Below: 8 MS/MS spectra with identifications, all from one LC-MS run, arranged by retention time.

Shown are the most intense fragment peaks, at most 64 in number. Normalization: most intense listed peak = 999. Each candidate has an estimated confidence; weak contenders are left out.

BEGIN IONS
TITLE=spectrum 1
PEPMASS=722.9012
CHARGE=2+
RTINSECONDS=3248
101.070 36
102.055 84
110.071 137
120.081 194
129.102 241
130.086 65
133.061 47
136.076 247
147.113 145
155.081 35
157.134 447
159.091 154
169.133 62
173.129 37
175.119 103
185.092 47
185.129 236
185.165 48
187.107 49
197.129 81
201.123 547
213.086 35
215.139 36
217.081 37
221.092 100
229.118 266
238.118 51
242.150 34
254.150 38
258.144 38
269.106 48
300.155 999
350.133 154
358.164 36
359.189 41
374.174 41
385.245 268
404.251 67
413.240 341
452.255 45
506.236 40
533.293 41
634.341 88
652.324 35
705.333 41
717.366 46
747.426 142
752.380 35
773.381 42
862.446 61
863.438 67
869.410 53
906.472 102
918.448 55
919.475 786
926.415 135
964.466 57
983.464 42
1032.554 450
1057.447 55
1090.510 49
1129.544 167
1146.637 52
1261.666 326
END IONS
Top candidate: AIDILGDITEKEK
Estimated confidence: 99%
Assigned peaks: 147.113 y1, 404.251 y3, 533.293 y4, 634.341 y5, 747.426 y6, 862.446 y7, 919.475 y8, 1032.554 y9, 185.129 b2, 300.155 b3, 413.240 b4, 129.102 y1-H2O, 130.086 y1-NH3, 258.144 y2-H2O, 157.134 a2, 385.245 a4, 197.129 internal-IT-H2O, 201.123 internal-ID-CO, 215.139 internal-IT, 229.118 internal-ID, 102.055 immonium E

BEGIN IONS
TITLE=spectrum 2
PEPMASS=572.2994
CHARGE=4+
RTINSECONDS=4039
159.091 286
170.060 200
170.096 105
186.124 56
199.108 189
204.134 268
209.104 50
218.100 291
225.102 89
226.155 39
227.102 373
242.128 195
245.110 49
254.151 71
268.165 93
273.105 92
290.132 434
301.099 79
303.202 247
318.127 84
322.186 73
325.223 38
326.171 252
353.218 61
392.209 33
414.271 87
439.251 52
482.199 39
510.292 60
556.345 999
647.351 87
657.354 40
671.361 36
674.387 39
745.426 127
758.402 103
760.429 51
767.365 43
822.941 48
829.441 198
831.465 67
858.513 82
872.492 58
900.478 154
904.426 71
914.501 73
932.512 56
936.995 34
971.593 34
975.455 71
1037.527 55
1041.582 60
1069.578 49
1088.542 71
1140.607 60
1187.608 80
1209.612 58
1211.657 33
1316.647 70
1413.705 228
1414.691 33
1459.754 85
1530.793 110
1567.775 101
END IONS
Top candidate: WMPEVLAHLATHAASDPGVVGK
Estimated confidence: 99%
Assigned peaks: 204.134 y2, 303.202 y3, 556.345 y6, 671.361 y7, 758.402 y8, 829.441 y9, 900.478 y10, 1037.527 y11, 1209.612 y13, 1459.754 y15, 1530.793 y16, 318.127 b2, 186.124 y2-H2O, 290.132 a2, 199.108 internal-PE-CO, 209.104 internal-AH, 227.102 internal-PE, 254.151 internal-PGV, 322.186 internal-LAH, 326.171 internal-PEV, 353.218 internal-PGVV, 439.251 internal-PEVL, 510.292 internal-PEVLA, 647.351 internal-PEVLAH, 159.091 immonium W

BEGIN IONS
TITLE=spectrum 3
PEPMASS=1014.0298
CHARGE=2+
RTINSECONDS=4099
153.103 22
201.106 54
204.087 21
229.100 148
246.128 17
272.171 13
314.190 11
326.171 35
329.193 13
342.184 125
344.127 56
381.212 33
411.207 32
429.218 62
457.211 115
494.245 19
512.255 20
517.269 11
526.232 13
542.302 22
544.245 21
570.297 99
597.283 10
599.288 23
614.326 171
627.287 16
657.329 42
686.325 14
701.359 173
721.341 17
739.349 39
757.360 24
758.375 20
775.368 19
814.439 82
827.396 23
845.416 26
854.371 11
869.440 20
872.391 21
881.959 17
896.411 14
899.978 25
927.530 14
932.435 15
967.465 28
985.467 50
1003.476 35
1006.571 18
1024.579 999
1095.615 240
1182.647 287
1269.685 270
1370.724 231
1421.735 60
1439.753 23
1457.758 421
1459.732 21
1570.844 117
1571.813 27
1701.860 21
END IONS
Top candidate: IDPMLSTSSAPILSPSTGPR
Estimated confidence: 99%
Assigned peaks: 272.171 y2, 329.193 y3, 517.269 y5, 614.326 y6, 701.359 y7, 814.439 y8, 927.530 y9, 1024.579 y10, 1095.615 y11, 1182.647 y12, 1269.685 y13, 1370.724 y14, 1457.758 y15, 1570.844 y16, 899.978 y18^2, 326.171 b3, 457.211 b4, 570.297 b5, 657.329 b6, 758.375 b7, 845.416 b8, 932.435 b9, 1003.476 b10, 1006.571 y10-H2O, 1439.753 y15-H2O, 827.396 b8-H2O, 985.467 b10-H2O, 429.218 a4, 542.302 a5, 201.106 internal-PM-CO, 229.100 internal-PM, 342.184 internal-PML, 344.127 internal-DPM

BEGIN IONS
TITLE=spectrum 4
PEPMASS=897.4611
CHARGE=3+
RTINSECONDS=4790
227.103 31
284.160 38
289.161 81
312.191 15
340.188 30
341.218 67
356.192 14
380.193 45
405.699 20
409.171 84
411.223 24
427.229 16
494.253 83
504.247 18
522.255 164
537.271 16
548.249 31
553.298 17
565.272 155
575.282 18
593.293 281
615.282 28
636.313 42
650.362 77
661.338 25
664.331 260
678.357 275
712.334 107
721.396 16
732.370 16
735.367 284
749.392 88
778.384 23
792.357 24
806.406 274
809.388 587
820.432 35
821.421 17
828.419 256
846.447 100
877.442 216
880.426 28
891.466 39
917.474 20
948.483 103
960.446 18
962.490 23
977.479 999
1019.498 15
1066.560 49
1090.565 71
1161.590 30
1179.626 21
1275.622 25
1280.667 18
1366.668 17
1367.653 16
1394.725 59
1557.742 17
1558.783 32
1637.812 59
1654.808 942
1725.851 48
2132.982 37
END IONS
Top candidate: QAPEIAAAAAAAPPGQNALPAPPPNDNR
Estimated confidence: 90%
Assigned peaks: 289.161 y2, 615.282 y5, 712.334 y6, 809.388 y7, 880.426 y8, 977.479 y9, 1090.565 y10, 1161.590 y11, 1275.622 y12, 1654.808 y16, 1725.851 y17, 792.357 y7-NH3, 960.446 y9-NH3, 537.271 y10-NH3^2, 1637.812 y16-NH3, 409.171 b4-NH3, 522.255 b5-NH3, 593.293 b6-NH3, 664.331 b7-NH3, 735.367 b8-NH3, 806.406 b9-NH3, 877.442 b10-NH3, 948.483 b11-NH3, 1019.498 b12-NH3, 891.466 precursor-H2O^3, 227.103 internal-PE, 340.188 internal-PEI, 380.193 internal-PPGQ, 411.223 internal-APEI, 427.229 internal-QNAL, 553.298 internal-PEIAAA, 565.272 internal-PPGQNA

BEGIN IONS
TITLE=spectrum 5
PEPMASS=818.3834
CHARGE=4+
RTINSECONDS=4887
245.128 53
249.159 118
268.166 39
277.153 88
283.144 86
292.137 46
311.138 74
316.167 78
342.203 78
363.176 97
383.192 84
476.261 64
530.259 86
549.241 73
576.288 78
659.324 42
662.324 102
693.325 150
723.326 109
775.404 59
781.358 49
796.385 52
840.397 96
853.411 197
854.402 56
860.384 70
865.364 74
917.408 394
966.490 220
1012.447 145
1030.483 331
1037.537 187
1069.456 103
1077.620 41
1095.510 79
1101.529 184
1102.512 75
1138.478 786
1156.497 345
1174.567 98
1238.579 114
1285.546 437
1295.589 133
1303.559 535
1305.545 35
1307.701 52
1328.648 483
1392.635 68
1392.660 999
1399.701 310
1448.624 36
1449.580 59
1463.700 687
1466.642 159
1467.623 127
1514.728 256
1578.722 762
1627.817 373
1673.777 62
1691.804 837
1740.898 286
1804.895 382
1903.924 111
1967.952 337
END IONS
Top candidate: FPAVDYFGDGSFYLLDAPGHAIGHM(ox)C(cam)GLAR
Estimated confidence: 95%
Assigned peaks: 576.288 y5, 723.326 y6, 860.384 y7, 917.408 y8, 1030.483 y9, 1101.529 y10, 1238.579 y11, 1392.660 y13, 1463.700 y14, 1578.722 y15, 1691.804 y16, 1804.895 y17, 1967.952 y18, 245.128 b2, 316.167 b3, 530.259 b5, 693.325 b6, 840.397 b7, 1012.447 b9, 1069.456 b10, 1156.497 b11, 1303.559 b12, 1466.642 b13, 659.324 y6-CH4SO, 796.385 y7-CH4SO, 853.411 y8-CH4SO, 966.490 y9-CH4SO, 1399.701 y14-CH4SO, 1514.728 y15-CH4SO, 781.358 y15-NH3^2, 1627.817 y16-CH4SO, 1673.777 y16-H2O, 1740.898 y17-CH4SO, 1138.478 b11-H2O, 1285.546 b12-H2O, 1448.624 b13-H2O, 249.159 internal-YL-CO, 268.166 internal-PAV, 277.153 internal-YL, 283.144 internal-YF-CO, 292.137 internal-PGH, 311.138 internal-YF, 342.203 internal-LLD, 363.176 internal-APGH, 383.192 internal-PAVD, 476.261 internal-PGHAI

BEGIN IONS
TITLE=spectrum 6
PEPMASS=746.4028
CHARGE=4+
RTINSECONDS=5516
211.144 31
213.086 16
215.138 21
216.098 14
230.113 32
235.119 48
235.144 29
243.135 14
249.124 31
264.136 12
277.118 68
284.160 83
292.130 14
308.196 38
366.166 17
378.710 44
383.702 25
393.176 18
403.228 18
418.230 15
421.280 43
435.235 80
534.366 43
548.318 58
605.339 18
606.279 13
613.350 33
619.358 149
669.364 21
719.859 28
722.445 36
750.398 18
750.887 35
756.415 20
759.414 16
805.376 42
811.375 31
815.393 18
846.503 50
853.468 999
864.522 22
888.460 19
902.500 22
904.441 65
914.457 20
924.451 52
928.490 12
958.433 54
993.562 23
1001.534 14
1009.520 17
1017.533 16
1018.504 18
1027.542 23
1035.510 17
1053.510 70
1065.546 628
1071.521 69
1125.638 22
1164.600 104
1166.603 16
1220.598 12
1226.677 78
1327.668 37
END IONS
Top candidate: STLPPLLLGTATFNTQYVPDPHALPYR
Estimated confidence: 90%
Assigned peaks: 435.235 y3, 548.318 y4, 619.358 y5, 756.415 y6, 378.710 y6^2, 853.468 y7, 1065.546 y9, 1327.668 y11, 722.445 b7, 719.859 y12-NH3^2, 284.160 b3-H2O, 211.144 internal-LP, 213.086 internal-PD, 215.138 internal-TL, 216.098 internal-NT, 230.113 internal-TQ, 235.119 internal-PH, 249.124 internal-TF, 264.136 internal-QY-CO, 292.130 internal-QY, 308.196 internal-LPP, 393.176 internal-TQY, 421.280 internal-LPPL, 534.366 internal-PPLLL

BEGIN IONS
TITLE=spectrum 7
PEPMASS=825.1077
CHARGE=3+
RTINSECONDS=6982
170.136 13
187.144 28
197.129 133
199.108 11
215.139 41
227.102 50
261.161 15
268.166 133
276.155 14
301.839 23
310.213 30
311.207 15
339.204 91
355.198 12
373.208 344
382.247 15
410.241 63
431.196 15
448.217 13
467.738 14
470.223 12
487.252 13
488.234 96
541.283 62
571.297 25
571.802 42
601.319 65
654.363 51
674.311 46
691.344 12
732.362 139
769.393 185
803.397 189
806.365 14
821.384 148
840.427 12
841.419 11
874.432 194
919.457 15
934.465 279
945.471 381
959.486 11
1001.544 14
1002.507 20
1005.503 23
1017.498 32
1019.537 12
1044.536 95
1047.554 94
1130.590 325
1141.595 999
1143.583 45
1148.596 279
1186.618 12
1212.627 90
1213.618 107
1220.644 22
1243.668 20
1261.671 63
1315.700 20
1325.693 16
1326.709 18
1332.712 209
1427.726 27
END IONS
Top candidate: KDFGPEFLITLAPVAAAMLDPEK
Estimated confidence: 99%
Assigned peaks: 276.155 y2, 373.208 y3, 488.234 y4, 601.319 y5, 732.362 y6, 803.397 y7, 874.432 y8, 945.471 y9, 1044.536 y10, 1141.595 y11, 571.297 y11^2, 1212.627 y12, 1325.693 y13, 448.217 b4, 674.311 b6, 821.384 b7, 934.465 b8, 467.738 b8^2, 1047.554 b9, 1148.596 b10, 1261.671 b11, 1332.712 b12, 355.198 y3-H2O, 470.223 y4-H2O, 654.363 y13-H2O^2, 227.102 b2-NH3, 431.196 b4-NH3, 1130.590 b10-H2O, 1243.668 b11-H2O, 1315.700 b12-NH3, 187.144 internal-IT-CO, 197.129 internal-PV, 215.139 internal-IT, 261.161 internal-FL, 268.166 internal-APV, 339.204 internal-APVA, 410.241 internal-PVAAA, 487.252 internal-PEFL, 541.283 internal-PVAAAM

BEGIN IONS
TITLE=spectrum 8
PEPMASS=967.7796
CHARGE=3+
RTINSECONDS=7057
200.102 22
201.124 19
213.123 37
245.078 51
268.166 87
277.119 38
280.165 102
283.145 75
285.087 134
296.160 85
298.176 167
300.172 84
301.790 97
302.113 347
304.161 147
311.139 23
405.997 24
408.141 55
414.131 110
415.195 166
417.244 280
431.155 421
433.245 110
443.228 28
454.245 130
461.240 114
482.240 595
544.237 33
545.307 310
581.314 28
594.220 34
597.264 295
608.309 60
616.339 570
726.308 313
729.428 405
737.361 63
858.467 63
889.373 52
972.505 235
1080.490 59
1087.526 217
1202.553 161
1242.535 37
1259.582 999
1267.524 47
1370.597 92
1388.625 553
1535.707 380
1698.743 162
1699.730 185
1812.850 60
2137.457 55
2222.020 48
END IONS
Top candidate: QAIWDEYPSLYFEGDDNELAQLER
Estimated confidence: 99%
Assigned peaks: 304.161 y2, 417.244 y3, 545.307 y4, 616.339 y5, 729.428 y6, 858.467 y7, 972.505 y8, 1087.526 y9, 1202.553 y10, 1259.582 y11, 1388.625 y12, 1535.707 y13, 1698.743 y14, 200.102 b2, 1699.730 b14, 1242.535 y11-NH3, 1370.597 y12-H2O, 296.160 b3-NH3, 482.240 b4-NH3, 597.264 b5-NH3, 726.308 b6-NH3, 889.373 b7-NH3, 201.124 internal-SL, 245.078 internal-DE, 277.119 internal-FE, 280.165 internal-PSL-H2O, 283.145 internal-YF-CO, 298.176 internal-PSL, 300.172 internal-IW, 302.113 internal-WD, 311.139 internal-YF, 408.141 internal-DEY, 415.195 internal-IWD, 431.155 internal-WDE, 461.240 internal-YPSL, 544.237 internal-IWDE, 594.220 internal-WDEY, 608.309 internal-PSLYF

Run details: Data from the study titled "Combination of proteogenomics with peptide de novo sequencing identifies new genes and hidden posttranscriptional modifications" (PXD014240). The analysed material came from Sordaria macrospora. Recorded for this sample: strain: R19027 (wild type); genotype: wild type; genome: PRJNA391581; material: mycelium; time: 7 days; medium: BMM liquid medium; method: trypsin digestion, pH 8. Protease used: trypsin.